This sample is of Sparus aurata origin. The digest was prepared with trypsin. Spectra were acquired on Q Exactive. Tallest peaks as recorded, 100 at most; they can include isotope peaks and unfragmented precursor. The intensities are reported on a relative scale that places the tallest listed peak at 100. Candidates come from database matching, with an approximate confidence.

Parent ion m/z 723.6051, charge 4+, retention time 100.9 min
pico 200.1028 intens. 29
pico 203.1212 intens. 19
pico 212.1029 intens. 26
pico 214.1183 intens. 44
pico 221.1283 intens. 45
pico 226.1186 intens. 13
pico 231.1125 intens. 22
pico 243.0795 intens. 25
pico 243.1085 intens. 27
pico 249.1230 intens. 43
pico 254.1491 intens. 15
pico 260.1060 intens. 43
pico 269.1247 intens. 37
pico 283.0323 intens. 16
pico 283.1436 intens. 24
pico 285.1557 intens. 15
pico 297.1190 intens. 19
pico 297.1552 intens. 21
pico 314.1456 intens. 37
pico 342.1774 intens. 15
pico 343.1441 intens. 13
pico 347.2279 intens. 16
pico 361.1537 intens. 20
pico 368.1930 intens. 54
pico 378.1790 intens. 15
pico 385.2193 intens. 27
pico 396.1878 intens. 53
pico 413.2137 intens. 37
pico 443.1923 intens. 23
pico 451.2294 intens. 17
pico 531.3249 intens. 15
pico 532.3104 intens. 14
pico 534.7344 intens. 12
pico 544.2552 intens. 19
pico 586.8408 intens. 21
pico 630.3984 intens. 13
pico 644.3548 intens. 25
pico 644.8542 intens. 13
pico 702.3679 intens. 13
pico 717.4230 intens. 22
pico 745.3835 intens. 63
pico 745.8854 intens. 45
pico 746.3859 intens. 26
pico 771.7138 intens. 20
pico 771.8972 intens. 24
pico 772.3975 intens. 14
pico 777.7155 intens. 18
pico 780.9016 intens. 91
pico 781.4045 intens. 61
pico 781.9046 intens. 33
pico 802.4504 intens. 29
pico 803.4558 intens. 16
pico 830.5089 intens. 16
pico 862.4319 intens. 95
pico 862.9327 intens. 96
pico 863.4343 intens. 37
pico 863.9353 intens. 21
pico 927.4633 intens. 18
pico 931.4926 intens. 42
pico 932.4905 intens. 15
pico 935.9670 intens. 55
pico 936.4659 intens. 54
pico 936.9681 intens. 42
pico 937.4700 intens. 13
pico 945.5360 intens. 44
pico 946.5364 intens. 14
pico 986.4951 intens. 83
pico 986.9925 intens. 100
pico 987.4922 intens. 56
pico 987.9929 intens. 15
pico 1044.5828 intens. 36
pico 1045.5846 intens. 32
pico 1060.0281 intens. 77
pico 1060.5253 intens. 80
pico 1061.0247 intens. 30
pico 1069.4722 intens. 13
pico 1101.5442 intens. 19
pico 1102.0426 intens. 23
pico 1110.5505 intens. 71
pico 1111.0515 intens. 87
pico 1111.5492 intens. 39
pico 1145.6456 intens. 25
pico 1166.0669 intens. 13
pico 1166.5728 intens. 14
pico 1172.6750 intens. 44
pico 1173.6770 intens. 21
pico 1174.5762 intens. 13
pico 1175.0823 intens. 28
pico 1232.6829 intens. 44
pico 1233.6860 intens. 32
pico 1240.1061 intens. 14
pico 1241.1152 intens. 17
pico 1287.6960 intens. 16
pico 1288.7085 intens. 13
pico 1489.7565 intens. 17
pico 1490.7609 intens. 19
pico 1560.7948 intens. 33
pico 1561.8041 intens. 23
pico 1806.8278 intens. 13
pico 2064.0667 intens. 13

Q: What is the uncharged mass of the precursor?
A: Neutral mass = 4 × (m/z − 1.00728) = 2890.391 Da.

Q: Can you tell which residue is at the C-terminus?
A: Lysine, i.e. K.

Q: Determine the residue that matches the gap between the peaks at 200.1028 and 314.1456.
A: The gap amounts to 114.0428; the matching residue is asparagine (N) at residue mass 114.0429.

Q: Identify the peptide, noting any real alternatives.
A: AGANVMQTFTFYASDDKLENRGQSLK, 99%

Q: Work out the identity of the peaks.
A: 347.2279 y3, 532.3104 y5, 802.4504 y7, 931.4926 y8, 1044.5828 y9, 1172.6750 y10, 586.8408 y10++, 1287.6960 y11, 644.3548 y11++, 1489.7565 y13, 745.3835 y13++, 1560.7948 y14, 780.9016 y14++, 862.4319 y15++, 935.9670 y16++, 986.4951 y17++, 1060.0281 y18++, 1110.5505 y19++, 1174.5762 y20++, 1240.1061 y21++, 200.1028 b3, 314.1456 b4, 413.2137 b5, 544.2552 b6, 771.8972 y14-H2O++, 927.4633 y16-NH3++, 1101.5442 y19-H2O++, 1166.0669 y20-NH3++, 297.1190 b4-NH3, 396.1878 b5-NH3, 385.2193 a5, 214.1183 internal NV, 221.1283 internal TF-CO, 231.1125 internal TF-H2O, 243.1085 internal GAN, 249.1230 internal TF, 260.1060 internal MQ, 285.1557 internal ANV, 342.1774 internal GANV, 343.1441 internal MQT-H2O, 361.1537 internal MQT, 644.8542 y11++ isotope, 745.8854 y13++ isotope, 746.3859 y13++ 2nd isotope, 772.3975 y14-H2O++ isotope, 781.4045 y14++ isotope, 781.9046 y14++ 2nd isotope, 803.4558 y7 isotope, 862.9327 y15++ isotope, 863.4343 y15++ 2nd isotope, 863.9353 y15++ 3rd isotope, 932.4905 y8 isotope, 936.4659 y16++ isotope, 936.9681 y16++ 2nd isotope, 937.4700 y16++ 3rd isotope, 986.9925 y17++ isotope, 987.4922 y17++ 2nd isotope, 987.9929 y17++ 3rd isotope, 1045.5846 y9 isotope, 1060.5253 y18++ isotope, 1061.0247 y18++ 2nd isotope, 1102.0426 y19-H2O++ isotope, 1111.0515 y19++ isotope, 1111.5492 y19++ 2nd isotope, 1166.5728 y20-NH3++ isotope, 1173.6770 y10 isotope, 1175.0823 y20++ isotope, 1288.7085 y11 isotope, 1490.7609 y13 isotope, 1561.8041 y14 isotope

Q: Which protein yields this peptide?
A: Betaine--homocysteine S-methyltransferase 1-like (LOC115582233, A0A671UD23), residues 78 to 103; number of other genes with the same peptide: 1.